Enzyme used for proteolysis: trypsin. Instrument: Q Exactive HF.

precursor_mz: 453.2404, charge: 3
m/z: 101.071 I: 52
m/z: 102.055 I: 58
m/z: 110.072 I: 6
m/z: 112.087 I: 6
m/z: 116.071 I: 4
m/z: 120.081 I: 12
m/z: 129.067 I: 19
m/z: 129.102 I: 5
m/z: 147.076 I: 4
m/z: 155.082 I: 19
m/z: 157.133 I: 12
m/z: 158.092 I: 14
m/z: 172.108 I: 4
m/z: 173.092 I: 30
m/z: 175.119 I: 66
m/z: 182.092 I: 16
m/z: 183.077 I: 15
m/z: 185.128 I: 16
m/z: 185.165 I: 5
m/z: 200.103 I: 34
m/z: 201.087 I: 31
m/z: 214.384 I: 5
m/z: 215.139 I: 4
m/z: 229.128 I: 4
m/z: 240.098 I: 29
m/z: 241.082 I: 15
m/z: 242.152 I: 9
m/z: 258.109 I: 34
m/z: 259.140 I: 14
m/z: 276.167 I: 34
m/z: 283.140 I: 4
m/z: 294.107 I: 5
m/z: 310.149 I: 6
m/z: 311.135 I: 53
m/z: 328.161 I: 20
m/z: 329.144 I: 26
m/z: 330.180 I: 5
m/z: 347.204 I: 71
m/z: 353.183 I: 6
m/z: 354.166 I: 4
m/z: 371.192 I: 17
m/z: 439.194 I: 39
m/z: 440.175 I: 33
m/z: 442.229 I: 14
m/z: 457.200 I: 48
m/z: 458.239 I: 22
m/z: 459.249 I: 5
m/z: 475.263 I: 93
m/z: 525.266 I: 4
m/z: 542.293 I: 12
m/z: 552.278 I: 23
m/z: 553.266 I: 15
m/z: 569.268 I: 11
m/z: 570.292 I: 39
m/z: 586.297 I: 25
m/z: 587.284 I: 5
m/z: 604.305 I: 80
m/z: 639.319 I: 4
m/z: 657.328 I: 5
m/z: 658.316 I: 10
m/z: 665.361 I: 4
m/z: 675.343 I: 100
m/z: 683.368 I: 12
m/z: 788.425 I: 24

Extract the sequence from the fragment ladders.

The precursor is at m/z 453.2404, its charge is 3+, and its neutral mass is 1356.699 Da.

Reading from the C-terminal end, the y series starts at water plus a proton (19.018):
y1 175.119: +156.101 = R
y2 276.167: +101.048 = T
y3 347.204: +71.037 = A
y4 475.263: +128.059 = Q
y5 604.305: +129.042 = E
y6 675.343: +71.038 = A
y7 788.425: +113.082 = L/I
Subtracting the last y ion from MH+: 569.28 = a gap, not read here

b ladder as read from the N-terminus, with a proton (1.007) as the base:
b2 200.103: +199.096 = tentatively A + Q, order unknown
b3 328.161: +128.058 = Q
b4 457.200: +129.039 = E
b5 570.292: +113.092 = L/I
b6 683.368: +113.076 = L/I

That gives [gap 199.096]QELLAEQATR; these steps do not settle the rest. Any L could be I.

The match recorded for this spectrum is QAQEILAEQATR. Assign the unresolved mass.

QA accounts for the 199.096 gap (calc. 199.096).
Its calculated mass is 1356.700 Da, and the precursor gives 1356.699.

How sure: 99%
Fragment matches:
101.071,a1
102.055,imm(E)
112.087,imm(R-NH3)
155.082,int. AT-H2O
157.133,int. LA-CO
158.092,y1-NH3
172.108,a2
173.092,int. AT
175.119,y1
182.092,b2-H2O
183.077,b2-NH3
185.128,int. LA
200.103,b2
201.087,int. AE
229.128,y4-H2O++
240.098,int. QE-H2O
258.109,int. QE
259.140,y2-NH3
276.167,y2
310.149,b3-H2O
311.135,b3-NH3
328.161,b3
329.144,int. AQE
330.180,y3-NH3
347.204,y3
353.183,int. QEI-H2O
371.192,int. QEI
439.194,b4-H2O
440.175,b4-NH3
442.229,int. AQEI
457.200,b4
458.239,y4-NH3
475.263,y4
542.293,a5
552.278,b5-H2O
553.266,b5-NH3
570.292,b5
586.297,y5-H2O
587.284,y5-NH3
604.305,y5
657.328,y6-H2O
658.316,y6-NH3
665.361,b6-H2O
675.343,y6
683.368,b6
788.425,y7